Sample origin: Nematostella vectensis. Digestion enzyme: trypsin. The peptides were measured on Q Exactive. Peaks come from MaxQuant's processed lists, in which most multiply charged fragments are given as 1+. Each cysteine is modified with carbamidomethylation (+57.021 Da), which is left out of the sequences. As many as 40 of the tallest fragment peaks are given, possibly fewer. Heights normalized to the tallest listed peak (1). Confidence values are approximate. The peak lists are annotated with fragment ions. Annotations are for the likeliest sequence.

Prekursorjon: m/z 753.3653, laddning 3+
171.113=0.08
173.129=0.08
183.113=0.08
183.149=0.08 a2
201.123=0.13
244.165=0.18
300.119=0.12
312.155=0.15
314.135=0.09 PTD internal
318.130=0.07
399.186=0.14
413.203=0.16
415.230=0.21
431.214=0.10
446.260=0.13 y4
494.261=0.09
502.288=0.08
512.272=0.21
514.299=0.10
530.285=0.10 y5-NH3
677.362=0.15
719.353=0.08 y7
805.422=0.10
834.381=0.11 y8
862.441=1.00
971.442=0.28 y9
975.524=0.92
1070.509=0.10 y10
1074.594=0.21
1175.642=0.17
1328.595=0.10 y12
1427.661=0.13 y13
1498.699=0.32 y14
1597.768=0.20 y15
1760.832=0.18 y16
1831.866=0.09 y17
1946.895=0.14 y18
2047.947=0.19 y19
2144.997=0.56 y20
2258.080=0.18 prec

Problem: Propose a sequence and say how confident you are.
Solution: LPTDAYVAVEEVHDDGTPTTK
Confidence: 99%